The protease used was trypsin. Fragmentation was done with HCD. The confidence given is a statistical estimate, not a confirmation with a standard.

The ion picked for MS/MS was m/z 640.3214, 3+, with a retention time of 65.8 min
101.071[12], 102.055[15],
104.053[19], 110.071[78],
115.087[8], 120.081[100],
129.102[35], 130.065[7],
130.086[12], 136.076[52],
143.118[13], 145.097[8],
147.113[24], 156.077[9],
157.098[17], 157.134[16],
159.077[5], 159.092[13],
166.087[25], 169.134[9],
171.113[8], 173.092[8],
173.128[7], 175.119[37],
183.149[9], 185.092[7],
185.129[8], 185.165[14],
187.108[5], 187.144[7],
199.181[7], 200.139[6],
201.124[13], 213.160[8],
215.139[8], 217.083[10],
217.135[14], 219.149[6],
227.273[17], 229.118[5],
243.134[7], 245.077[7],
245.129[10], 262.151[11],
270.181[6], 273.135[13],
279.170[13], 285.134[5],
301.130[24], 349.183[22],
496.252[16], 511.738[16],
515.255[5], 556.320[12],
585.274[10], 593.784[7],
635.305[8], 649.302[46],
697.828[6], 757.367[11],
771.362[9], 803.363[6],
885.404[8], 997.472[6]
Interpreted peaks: 166.087 y1 | 279.170 y2 | 301.130 b2 | 885.404 b8 | 511.738 b9^2 | 585.274 b10^2 | 649.302 b11^2 | 697.828 b12^2 | 771.362 b13^2 | 273.135 a2 | 159.077 internal TG | 185.165 internal VL-28 | 201.124 internal VE-28 | 213.160 internal VL | 217.135 internal PF-28 | 229.118 internal VE | 245.129 internal PF | 285.134 internal HF | 101.071 imm Q | 102.055 imm E | 110.071 imm H | 120.081 imm F | 136.076 imm Y
Top hit: HYTGTPVEHFQPFVLF, 0.99
Mods: none | Chemical formula: C94H127N21O23 | Theoretical neutral mass: 1917.9414 Da | Precursor error: +0.5 ppm | Share of listed intensity explained: 52% | Measured neutral mass: 1917.942 Da | Specificity: one end was not made by the enzyme | Residues the ladder does not order: H1-Y2, T3-E8